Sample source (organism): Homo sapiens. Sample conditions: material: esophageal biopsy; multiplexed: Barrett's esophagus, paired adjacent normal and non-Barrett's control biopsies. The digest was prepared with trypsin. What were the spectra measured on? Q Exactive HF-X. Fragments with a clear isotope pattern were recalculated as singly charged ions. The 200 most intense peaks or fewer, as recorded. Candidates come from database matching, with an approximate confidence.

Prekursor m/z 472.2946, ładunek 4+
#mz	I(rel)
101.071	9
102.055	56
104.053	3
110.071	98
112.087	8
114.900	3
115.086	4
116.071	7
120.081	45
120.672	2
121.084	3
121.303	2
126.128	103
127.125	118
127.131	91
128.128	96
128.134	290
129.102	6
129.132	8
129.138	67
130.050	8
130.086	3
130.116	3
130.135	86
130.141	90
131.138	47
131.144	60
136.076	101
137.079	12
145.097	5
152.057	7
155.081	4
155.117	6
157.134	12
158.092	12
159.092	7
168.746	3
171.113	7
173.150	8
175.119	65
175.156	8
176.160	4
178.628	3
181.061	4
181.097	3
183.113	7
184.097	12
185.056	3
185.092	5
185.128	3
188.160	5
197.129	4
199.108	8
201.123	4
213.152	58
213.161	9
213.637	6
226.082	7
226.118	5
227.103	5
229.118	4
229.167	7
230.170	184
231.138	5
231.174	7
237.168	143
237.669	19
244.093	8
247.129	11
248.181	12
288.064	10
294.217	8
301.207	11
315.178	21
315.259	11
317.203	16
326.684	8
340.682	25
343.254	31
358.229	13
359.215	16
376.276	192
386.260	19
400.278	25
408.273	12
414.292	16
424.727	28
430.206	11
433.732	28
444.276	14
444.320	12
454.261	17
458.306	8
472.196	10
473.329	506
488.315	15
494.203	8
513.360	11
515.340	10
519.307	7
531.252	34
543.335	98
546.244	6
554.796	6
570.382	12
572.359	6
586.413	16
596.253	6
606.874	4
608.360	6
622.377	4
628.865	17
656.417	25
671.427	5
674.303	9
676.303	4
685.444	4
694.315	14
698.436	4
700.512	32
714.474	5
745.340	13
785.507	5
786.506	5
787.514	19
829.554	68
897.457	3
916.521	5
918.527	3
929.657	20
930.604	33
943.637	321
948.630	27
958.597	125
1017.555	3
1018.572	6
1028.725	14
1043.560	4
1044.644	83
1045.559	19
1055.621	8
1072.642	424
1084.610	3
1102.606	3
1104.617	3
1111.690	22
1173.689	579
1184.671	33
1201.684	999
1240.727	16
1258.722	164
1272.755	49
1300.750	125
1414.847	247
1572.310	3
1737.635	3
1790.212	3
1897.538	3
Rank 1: (+229.16)-K(+229.16)LEENEVIPK(+229.16)
Confidence: very high
Modifications: a TMT 6/10/11-plex tag on the N-terminus, a TMT 6/10/11-plex tag on K1 and a TMT 6/10/11-plex tag on K10 | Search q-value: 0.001 | Observed mass: 1885.149 Da | Residues whose order the peaks leave open: none
Fragment ions:
1201.684,b6+
1173.689,a6+
1072.642,b5+
128.134,reporter
376.276,y1+
230.170,cleaved tag
237.168,y2++
958.597,b4+
1300.750,b7+
127.125,reporter
126.128,reporter
128.128,reporter
127.131,reporter
130.141,reporter
130.135,reporter
1044.644,a5+
829.554,b3+
129.138,reporter
131.144,reporter
102.055,E immonium
1272.755,a7+
131.138,reporter
930.604,a4+
700.512,b2+
237.669,y2++ M+1
586.413,y3+
213.161,int(VI)
129.132,reporter
1055.621,b5-NH3+
294.217,b1++
244.093,int(EN)
226.082,int(EN-H2O)
231.174,cleaved tag M+1
201.123,int(EV-CO)
229.118,int(EV)